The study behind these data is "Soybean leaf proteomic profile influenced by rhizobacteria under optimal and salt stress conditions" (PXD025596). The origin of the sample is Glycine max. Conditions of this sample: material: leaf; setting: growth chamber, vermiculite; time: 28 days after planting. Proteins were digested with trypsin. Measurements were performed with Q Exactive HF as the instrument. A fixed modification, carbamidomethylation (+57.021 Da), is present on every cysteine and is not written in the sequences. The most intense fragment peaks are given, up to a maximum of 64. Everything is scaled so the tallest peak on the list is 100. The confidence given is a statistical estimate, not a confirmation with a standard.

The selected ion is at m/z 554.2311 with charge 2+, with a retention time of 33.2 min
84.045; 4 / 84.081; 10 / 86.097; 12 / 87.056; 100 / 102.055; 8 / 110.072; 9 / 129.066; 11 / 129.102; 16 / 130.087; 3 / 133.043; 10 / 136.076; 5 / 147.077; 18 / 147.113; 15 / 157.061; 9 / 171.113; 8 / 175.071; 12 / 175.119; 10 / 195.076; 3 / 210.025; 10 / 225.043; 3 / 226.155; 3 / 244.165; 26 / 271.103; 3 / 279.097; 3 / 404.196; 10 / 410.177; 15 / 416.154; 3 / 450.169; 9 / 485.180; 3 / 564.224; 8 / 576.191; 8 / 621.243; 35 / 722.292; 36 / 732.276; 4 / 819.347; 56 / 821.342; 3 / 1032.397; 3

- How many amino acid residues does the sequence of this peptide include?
  Residues: 10.

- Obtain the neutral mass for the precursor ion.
  The calculation (m/z − 1.00728) × 2 returns 1106.448 Da.

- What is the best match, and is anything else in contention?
  SSNPTGCCPK
Reliability: 99%
Runners-up: -

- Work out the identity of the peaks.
  Imm-K-NH3: 84.081
Imm-N: 87.056
y1-H2O: 129.102
y1-NH3: 130.087
Imm-C(cam): 133.043
a2: 147.077
y1: 147.113
b2-H2O: 157.061
b2: 175.071
y2-H2O: 226.155
y2: 244.165
b3-H2O: 271.103
y3: 404.196
y7(2+): 410.177
y4: 564.224
PTGCC internal: 576.191
y5: 621.243
y6: 722.292
y7: 819.347

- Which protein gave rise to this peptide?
  Inosine/uridine-preferring nucleoside hydrolase domain-containing protein (GLYMA_17G021400, I1MRC4), residues 216 to 225; the same sequence is also encoded elsewhere (other genes: 1).

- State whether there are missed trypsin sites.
  No.

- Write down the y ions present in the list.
  y1, y2, y3, y4, y5, y6 and y7.

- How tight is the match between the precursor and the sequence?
  The m/z calculates to 554.2315, so the error is -0.8 ppm.